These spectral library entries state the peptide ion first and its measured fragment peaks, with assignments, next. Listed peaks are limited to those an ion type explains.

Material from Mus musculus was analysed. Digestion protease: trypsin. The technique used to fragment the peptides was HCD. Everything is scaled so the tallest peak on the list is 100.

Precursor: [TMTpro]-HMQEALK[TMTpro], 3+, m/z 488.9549
'201.087' '3' (int EA)
'221.641' '16' (b1^2)
'230.114' '3' (int QE-CO)
'240.098' '3' (int QE-H2O)
'258.109' '8' (int QE)
'260.107' '10' (int MQ)
'282.707' '4' (y2^2)
'287.161' '8' (b2^2)
'305.216' '7' (cleaved tag)
'311.135' '4' (int QEA-H2O)
'329.146' '8' (int QEA)
'351.191' '71' (b3^2)
'389.149' '5' (int MQE)
'407.199' '11' (b4-NH3^2)
'414.280' '19' (a1)
'415.712' '90' (b4^2)
'437.771' '8' (y5-H2O^2)
'442.227' '3' (b5-H2O^2)
'442.275' '95' (b1)
'442.718' '11' (b5-NH3^2)
'451.231' '53' (b5^2)
'451.322' '100' (y1)
'460.187' '3' (int MQEA)
'483.282' '6' (p-NH3^3)
'545.321' '8' (a2)
'564.406' '74' (y2)
'573.316' '55' (b2)
'635.443' '53' (y3)
'701.375' '7' (b3)
'746.476' '10' (y4-H2O)
'764.486' '40' (y4)
'830.418' '8' (b4)
'875.518' '10' (y5-NH3)
'892.546' '7' (y5)
'901.454' '8' (b5)
'1014.538' '4' (b6)
'1023.585' '4' (y6)
Certainty: secure

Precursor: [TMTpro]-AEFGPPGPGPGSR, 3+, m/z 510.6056
'120.081' '30' (imm. F)
'155.081' '9' (int GP)
'175.119' '4' (y1)
'195.113' '1' (int PP)
'208.616' '2' (y4^2)
'212.103' '1' (int GPG)
'252.134' '5' (int GPP)
'285.654' '7' (y6^2)
'305.214' '3' (cleaved tag)
'309.156' '2' (int GPPG)
'348.257' '3' (a1)
'362.691' '8' (y8^2)
'376.252' '10' (b1)
'399.199' '2' (y4-NH3)
'411.217' '26' (y9^2)
'416.226' '5' (y4)
'456.220' '1' (y5-NH3)
'473.247' '6' (y5)
'477.300' '3' (a2)
'505.295' '36' (b2)
'553.273' '1' (y6-NH3)
'570.300' '27' (y6)
'610.295' '1' (y7-NH3)
'624.368' '5' (a3)
'627.321' '20' (y7)
'634.353' '6' (b3-H2O)
'652.363' '16' (b3)
'681.391' '2' (a4)
'691.374' '14' (b4-H2O)
'706.363' '2' (y8-H2O)
'707.347' '3' (y8-NH3)
'709.384' '93' (b4)
'724.373' '100' (y8)
'821.426' '6' (y9)
'860.440' '1' (y10-H2O)
'878.451' '2' (y10)
'879.451' '2' (y10 M+1)
'960.509' '2' (b7)
Certainty: secure